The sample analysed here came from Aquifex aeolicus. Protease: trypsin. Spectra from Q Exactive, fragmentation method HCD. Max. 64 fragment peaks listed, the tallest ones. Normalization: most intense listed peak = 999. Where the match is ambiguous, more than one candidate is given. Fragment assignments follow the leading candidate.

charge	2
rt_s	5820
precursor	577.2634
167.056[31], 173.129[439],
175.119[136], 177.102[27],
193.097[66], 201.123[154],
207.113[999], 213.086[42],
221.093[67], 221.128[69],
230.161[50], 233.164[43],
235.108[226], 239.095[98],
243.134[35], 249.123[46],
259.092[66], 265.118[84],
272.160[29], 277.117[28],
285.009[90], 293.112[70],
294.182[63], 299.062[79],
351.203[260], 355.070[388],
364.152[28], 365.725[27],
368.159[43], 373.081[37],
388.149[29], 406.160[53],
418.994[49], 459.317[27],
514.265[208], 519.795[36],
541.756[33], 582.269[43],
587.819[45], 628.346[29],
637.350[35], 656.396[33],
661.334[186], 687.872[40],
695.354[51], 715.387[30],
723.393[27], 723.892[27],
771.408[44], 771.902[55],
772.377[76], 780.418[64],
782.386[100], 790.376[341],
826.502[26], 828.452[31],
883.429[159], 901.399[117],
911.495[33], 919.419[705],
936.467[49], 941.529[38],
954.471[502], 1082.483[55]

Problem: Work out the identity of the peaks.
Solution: 207.11 a2 | 919.42 y7 | 790.38 y6 | 351.20 y3 | 235.11 b2 | 514.27 y4 | 661.33 y5 | 265.12 int(YE-CO) | 293.11 int(YE) | 221.09 int(YG) | 193.10 int(YG-CO) | 259.09 int(EE) | 294.18 y2 | 1082.48 y8 | 406.16 int(EEF) | 249.12 y4-NH3++ | 368.16 int(FYG) | 388.15 int(EEF-H2O) | 364.15 b3 | 277.12 int(EF)

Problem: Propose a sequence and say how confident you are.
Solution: AYEEFYGFK, probability 99%
Apparently also in the isolation window: TVATSIEMFR, 2+, precursor 577.80. Ions: 175.12 y1 | 201.12 b2 | 272.16 b3 | 582.27 y4 | 695.35 y5 | 782.39 y6 | 883.43 y7 | 954.47 y8